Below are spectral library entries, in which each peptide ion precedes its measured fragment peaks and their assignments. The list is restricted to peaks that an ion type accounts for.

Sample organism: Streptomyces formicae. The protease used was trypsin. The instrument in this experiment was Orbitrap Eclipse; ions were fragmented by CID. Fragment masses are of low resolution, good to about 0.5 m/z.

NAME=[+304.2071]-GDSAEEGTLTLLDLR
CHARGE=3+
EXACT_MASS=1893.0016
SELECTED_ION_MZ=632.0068
mz 288.21 intensity 80 y(2)
mz 403.26 intensity 100 y(3)
mz 404.25 intensity 33 y(3) isotope
mz 475.73 intensity 13 b(7)^2+
mz 499.36 intensity 12 y(4)-NH3
mz 516.28 intensity 87 y(4)
mz 526.22 intensity 43 b(8)^2+
mz 564.22 intensity 48 b(3)
mz 573.76 intensity 100 b(9)-H2O^2+
mz 583.24 intensity 59 b(9)^2+
mz 617.41 intensity 32 b(4)-H2O
mz 689.76 intensity 19 b(11)^2+
mz 730.43 intensity 87 y(6)
mz 746.37 intensity 71 b(12)^2+ or b(5)-H2O
mz 764.33 intensity 24 b(5)
mz 765.35 intensity 13 b(5) isotope
mz 843.51 intensity 27 y(7)
mz 844.47 intensity 12 y(7) isotope
mz 1001.60 intensity 16 y(9)
mz 1033.46 intensity 11 b(8)-H2O
mz 1051.50 intensity 10 b(8)
Match probability: 99%